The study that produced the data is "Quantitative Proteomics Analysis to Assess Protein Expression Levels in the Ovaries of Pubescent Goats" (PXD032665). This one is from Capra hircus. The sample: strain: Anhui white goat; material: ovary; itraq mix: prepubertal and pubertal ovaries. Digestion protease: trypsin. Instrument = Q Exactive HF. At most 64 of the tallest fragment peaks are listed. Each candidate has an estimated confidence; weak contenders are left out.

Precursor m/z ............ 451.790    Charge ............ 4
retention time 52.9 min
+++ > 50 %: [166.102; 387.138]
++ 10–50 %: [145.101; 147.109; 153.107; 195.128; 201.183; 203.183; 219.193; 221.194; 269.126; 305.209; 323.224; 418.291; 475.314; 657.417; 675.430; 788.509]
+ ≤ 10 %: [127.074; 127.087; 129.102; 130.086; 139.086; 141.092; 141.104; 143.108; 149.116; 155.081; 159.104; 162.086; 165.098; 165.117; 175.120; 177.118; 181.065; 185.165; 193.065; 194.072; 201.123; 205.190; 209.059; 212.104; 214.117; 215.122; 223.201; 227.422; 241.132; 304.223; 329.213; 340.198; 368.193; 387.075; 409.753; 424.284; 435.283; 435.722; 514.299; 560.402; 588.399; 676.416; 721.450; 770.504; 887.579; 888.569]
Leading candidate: (+304.21)-LGLSLVVPGGGVK(+304.21)
How sure: confident
Modifications: an iTRAQ 8-plex tag on the N-terminus and an iTRAQ 8-plex tag on K13
Elemental formula: C69[13C]14H146N20[15N]2O21
Backbone bonds with an ion: 8 of 12
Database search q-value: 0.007
Observed mass: 1803.131 Da
Marked peaks:
tag ion 305.209
y6 2+ 409.753
b1 418.291
b2 475.314
a3 560.402
b3 588.399
b4-H2O 657.417
b4 675.430
y5 721.450
b5-H2O 770.504
b5 788.509
b6 887.579